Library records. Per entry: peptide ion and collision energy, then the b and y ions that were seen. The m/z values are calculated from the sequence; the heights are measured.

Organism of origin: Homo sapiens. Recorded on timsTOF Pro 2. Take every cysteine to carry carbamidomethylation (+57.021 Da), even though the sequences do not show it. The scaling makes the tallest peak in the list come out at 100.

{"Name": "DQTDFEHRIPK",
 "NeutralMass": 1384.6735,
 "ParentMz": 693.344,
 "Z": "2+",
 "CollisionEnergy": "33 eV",
 "peaks": [[244.093, 56, "b2"], [345.140, 70, "b3"], [357.250, 91, "y3"], [460.167, 80, "b4"], [607.236, 100, "b5"], [650.410, 14, "y5"], [736.278, 40, "b6"], [779.452, 37, "y6"], [1041.548, 80, "y8"], [1142.522, 30, "b9"], [1142.595, 14, "y9"]]}

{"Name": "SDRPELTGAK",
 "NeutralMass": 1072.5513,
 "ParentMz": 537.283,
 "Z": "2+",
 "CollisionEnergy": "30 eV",
 "peaks": [[218.150, 12, "y2"], [275.171, 14, "y3"], [359.167, 19, "b3"], [376.219, 15, "y4"], [456.220, 9, "b4"], [489.303, 13, "y5"], [585.263, 71, "b5"], [618.346, 11, "y6"], [698.347, 54, "b6"], [715.398, 58, "y7"], [799.394, 58, "b7"], [856.416, 100, "b8"], [871.500, 2, "y8"], [927.453, 86, "b9"]]}

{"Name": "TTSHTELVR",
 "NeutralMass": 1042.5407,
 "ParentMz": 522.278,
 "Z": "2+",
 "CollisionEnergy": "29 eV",
 "peaks": [[387.271, 78, "y3"], [516.314, 87, "y4"], [617.362, 90, "y5"], [657.284, 16, "b6"], [754.421, 75, "y6"], [770.368, 100, "b7"], [841.453, 75, "y7"]]}